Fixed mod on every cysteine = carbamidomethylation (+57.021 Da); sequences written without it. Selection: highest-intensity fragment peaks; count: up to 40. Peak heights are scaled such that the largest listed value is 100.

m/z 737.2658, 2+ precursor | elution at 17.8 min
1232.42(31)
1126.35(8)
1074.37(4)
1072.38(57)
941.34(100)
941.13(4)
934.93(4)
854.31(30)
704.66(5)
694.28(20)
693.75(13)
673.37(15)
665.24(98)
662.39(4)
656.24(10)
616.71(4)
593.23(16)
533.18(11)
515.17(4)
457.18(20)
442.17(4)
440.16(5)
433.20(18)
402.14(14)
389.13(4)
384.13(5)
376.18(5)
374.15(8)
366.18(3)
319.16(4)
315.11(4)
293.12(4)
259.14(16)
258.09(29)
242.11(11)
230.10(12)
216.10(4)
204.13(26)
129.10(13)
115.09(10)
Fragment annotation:
* 129.10 = y1-H2O+
* 204.13 = y2+
* 230.10 = int(PC-CO)
* 242.11 = b3+
* 258.09 = int(PC)
* 315.11 = int(GPC)
* 319.16 = y3+
* 374.15 = a4+
* 376.18 = y4+
* 384.13 = b4-H2O+
* 389.13 = int(PCM)
* 402.14 = b4+
* 433.20 = y5+
* 515.17 = b5-H2O+
* 533.18 = b5+
* 593.23 = y6+
* 616.71 = y11++
* 656.24 = y12-H2O++
* 665.24 = y12++
* 693.75 = y13++
* 694.28 = y7+
* 854.31 = y8+
* 941.34 = y9+
* 1072.38 = y10+
* 1232.42 = y11+
Ranking:
1. SGPCMSCTCGGDGK	0.99
Modified residues: only the fixed ones
Error: +1.2 ppm
Share of listed intensity explained: 83%
Precursor neutral mass: 1472.517 Da
Order taken from the database: G13-K14

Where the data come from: The analysed material came from Nasonia vitripennis. Proteolysis was carried out with trypsin. MS used: Q Exactive HF.